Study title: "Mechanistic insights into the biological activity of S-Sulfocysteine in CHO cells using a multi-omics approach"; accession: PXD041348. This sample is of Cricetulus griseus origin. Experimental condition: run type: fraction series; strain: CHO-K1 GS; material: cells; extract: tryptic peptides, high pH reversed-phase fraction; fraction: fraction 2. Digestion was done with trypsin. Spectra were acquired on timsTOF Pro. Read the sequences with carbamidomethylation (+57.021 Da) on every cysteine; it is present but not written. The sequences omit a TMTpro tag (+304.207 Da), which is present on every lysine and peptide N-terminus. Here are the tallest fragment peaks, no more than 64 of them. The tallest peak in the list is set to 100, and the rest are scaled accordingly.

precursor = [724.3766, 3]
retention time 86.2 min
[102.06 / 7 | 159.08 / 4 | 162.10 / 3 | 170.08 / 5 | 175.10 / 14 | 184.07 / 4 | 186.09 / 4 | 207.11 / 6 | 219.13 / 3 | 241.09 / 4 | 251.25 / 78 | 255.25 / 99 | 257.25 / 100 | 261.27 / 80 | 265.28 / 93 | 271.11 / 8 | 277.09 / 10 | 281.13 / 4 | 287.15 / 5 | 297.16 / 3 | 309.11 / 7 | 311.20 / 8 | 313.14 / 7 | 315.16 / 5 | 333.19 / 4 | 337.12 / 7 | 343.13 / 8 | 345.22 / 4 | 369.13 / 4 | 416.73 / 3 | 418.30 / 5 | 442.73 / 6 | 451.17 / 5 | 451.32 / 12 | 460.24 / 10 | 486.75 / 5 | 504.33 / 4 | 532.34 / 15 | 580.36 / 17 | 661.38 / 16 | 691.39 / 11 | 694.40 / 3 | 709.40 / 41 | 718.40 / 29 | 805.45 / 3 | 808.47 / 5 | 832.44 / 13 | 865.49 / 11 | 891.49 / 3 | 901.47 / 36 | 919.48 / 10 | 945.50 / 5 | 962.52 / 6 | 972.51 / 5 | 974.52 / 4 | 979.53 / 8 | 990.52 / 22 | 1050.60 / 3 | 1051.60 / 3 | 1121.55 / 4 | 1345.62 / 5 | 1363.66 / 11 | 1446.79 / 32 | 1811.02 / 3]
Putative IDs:
- LNEGNSAMANGVEEK [very high, 99%]
Mods: only the fixed ones
Error: -4.9 ppm
Intensity explained: 30%
Bond coverage: 14 of 14
Precursor neutral mass: 2170.108 Da
Order not fixed by the main ion series: none
Marked peaks:
  102.06 immonium E
  418.30 b1
  451.32 y1
  532.34 b2
  580.36 y2
  661.38 b3
  691.39 y3-H2O
  709.40 y3
  718.40 b4
  808.47 y4
  832.44 b5
  865.49 y5
  891.49 a6
  901.47 b6-H2O
  919.48 b6
  962.52 a7
  972.51 b7-H2O
  979.53 y6
  990.52 b7
  1121.55 b8
  1363.66 b11